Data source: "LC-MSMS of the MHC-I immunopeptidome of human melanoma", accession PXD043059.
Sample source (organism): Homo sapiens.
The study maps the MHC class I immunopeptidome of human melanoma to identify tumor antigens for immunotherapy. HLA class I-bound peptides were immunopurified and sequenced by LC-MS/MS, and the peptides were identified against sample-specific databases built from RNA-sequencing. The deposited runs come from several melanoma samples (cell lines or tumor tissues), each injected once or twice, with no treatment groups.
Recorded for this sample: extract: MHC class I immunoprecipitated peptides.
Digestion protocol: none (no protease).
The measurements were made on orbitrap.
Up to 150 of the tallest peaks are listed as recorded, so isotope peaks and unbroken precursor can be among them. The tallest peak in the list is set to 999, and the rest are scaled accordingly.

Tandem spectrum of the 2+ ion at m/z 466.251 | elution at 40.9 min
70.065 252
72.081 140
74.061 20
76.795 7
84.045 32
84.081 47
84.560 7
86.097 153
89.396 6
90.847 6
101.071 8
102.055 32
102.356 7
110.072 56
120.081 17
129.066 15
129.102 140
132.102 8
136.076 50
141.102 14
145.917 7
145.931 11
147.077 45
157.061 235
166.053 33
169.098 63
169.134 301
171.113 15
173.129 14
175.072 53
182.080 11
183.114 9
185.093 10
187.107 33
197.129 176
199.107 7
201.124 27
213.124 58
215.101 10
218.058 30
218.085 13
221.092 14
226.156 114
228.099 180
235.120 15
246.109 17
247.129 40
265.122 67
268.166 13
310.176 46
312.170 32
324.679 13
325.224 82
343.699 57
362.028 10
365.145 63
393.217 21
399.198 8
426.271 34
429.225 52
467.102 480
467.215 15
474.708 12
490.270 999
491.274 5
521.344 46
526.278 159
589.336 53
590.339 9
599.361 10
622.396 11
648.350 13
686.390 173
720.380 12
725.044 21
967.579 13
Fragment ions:
imm P 70.065
imm V 72.081
imm K-NH3 84.081
y1-CH4SO+ 102.055
AP-CO internal 141.102
a2+ 147.077
b2-H2O+ 157.061
y1+ 166.053
AP internal 169.098
PV-CO internal 169.134
b2+ 175.072
PV internal 197.129
y2-CH4SO+ 201.124
PK internal 226.156
b3-H2O+ 228.099
b3+ 246.109
y2+ 265.122
APV internal 268.166
VPK internal 325.224
y6++ 343.699
y3+ 393.217
y4-CH4SO+ 426.271
y4+ 490.270
y4+ isotope 491.274
PVPKV internal 521.344
y5+ 589.336
y5+ isotope 590.339
y6-CH4SO+ 622.396
y6+ 686.390
Shortlist:
* SSAPVPKVM(+15.99) - 99%
Modified residues: oxidation on M9; Formula: C40H70N10O13S; Matched intensity: 65%; Neutral mass: 930.487 Da; Order not fixed by the main ion series: none